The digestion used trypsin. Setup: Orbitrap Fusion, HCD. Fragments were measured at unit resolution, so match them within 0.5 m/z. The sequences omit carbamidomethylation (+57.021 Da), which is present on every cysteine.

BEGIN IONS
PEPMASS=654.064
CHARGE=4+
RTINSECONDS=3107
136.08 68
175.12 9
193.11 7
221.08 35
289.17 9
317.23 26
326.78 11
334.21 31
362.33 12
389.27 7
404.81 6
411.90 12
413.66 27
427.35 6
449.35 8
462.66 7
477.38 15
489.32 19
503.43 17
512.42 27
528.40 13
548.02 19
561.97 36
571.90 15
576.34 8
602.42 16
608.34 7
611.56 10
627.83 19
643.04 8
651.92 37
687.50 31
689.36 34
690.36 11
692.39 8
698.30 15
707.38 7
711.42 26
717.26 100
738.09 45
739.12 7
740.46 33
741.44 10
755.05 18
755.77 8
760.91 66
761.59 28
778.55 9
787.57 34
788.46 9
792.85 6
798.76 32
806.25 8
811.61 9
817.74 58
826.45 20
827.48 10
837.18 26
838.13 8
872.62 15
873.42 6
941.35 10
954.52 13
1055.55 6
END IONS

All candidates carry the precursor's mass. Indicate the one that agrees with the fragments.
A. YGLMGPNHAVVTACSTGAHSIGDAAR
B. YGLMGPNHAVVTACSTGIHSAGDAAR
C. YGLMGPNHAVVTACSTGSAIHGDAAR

A, i.e. YGLMGPNHAVVTACSTGAHSIGDAAR. Matching b and y ions: 28 for A, 24 for B and 25 for C.

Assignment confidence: near certain, 99%
Identified fragments: 136.08 = imm Y, 175.12 = y1, 193.11 = a2, 221.08 = b2, 317.23 = y3, 334.21 = b3, 449.35 = y9 2+, 489.32 = y5, 528.40 = y11 2+, 571.90 = y12 2+, 602.42 = y6, 627.83 = y19 3+, 651.92 = y13 2+, 687.50 = y14 2+, 689.36 = y7, 690.36 = y7 iso1, 698.30 = y21 3+, 717.26 = y22 3+, 738.09 = y15 2+, 760.91 = y23 3+, 778.55 = y16-H2O 2+, 787.57 = y16 2+, 798.76 = y24 3+, 817.74 = y25 3+, 826.45 = y8, 827.48 = y8 iso1, 837.18 = y17 2+, 872.62 = y18 2+, 941.35 = b9 or y19 2+, 954.52 = y10, 1055.55 = y11